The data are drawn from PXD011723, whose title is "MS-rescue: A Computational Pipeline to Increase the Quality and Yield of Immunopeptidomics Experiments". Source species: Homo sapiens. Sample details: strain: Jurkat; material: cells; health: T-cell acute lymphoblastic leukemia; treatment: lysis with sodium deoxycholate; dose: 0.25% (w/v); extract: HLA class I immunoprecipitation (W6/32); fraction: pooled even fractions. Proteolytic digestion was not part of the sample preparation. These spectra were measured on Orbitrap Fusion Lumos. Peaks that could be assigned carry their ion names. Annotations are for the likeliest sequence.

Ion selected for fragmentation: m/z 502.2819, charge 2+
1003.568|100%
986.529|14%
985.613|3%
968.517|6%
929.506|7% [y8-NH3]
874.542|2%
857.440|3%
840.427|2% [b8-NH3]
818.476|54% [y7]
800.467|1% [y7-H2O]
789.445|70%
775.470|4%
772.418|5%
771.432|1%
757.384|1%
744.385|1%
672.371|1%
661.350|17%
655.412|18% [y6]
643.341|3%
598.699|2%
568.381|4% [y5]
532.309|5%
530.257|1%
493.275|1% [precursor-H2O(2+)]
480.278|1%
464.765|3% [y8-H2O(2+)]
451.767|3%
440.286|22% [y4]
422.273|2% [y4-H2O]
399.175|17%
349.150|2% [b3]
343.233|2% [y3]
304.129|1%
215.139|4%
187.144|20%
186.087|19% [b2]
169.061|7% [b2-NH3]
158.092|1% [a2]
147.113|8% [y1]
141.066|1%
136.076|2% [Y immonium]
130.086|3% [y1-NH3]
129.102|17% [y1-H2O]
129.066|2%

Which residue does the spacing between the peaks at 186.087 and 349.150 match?
The difference is 163.063, which corresponds to tyrosine (Y), residue mass 163.063.

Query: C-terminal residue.
K, lysine.

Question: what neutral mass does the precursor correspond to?
By the relation M = (m/z − 1.00728) × 2, M is 1002.549 Da.

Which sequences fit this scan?
GQYSKPPVK [0.99]
Probably mixed in: TIKEGSQLK (2+, m/z 502.29): b2 215.139, y5 532.309, y6 661.350, b7 744.385, y7 789.445